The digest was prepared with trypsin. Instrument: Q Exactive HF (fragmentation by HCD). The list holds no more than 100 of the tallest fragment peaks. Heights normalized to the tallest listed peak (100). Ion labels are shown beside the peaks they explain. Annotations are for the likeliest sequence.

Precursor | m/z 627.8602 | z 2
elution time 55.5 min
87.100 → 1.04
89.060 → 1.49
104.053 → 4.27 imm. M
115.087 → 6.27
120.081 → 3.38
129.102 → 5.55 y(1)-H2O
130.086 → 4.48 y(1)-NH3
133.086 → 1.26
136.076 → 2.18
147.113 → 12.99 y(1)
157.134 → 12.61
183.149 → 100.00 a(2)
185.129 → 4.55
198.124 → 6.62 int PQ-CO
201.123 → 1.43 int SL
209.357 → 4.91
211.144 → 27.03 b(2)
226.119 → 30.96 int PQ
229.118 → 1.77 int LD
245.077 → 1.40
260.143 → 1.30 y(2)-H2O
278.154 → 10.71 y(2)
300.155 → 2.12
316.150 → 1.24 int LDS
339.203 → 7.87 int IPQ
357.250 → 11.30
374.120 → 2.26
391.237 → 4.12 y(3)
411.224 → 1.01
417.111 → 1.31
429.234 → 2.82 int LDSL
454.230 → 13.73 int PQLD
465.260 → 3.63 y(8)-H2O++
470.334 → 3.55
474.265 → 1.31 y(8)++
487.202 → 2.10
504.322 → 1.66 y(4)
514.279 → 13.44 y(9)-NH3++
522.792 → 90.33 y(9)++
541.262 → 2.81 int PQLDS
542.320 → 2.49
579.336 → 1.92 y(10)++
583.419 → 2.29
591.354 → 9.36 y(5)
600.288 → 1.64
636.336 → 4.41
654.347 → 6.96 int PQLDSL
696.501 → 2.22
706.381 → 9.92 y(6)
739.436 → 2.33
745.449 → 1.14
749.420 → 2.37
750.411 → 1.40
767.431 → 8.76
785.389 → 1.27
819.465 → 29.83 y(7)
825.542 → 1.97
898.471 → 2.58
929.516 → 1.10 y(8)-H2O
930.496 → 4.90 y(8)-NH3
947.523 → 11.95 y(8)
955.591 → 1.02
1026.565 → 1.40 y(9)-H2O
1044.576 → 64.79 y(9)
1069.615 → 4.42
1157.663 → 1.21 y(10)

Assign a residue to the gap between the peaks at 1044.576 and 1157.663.
Delta = 113.087; match: leucine or isoleucine (L/I) (residue mass 113.084).

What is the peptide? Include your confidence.
PIPQLDSLLMK [99%]